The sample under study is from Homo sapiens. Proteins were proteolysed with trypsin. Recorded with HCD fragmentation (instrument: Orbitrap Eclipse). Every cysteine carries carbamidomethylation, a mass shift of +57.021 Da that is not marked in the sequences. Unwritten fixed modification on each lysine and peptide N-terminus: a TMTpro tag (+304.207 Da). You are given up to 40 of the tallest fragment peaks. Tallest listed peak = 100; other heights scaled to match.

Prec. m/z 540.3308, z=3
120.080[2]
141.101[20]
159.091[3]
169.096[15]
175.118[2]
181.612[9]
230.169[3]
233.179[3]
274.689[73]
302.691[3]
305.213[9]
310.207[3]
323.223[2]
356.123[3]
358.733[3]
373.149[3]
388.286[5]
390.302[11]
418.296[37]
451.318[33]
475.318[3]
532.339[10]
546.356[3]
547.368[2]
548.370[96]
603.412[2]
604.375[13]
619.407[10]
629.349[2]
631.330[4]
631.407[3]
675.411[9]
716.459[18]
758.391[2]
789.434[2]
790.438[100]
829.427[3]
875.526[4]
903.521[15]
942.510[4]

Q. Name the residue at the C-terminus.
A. That is lysine (K).

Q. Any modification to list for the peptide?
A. No.

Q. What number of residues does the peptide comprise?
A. Number of residues: 9.

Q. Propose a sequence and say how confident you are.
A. IWADIPAPK 0.99

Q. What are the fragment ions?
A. y1 (451.318), y2 (548.370), y2 2+ (274.689), y3 (619.407), y3 2+ (310.207), y4 (716.459), y4 2+ (358.733), b1 (418.296), b2 (604.375), b3 (675.411), b4 (790.438), b5 (903.521), a1 (390.302), a5 (875.526), internal PA-CO (141.101), internal PA (169.096), internal WAD (373.149), immonium W (159.091), intact tag (305.213)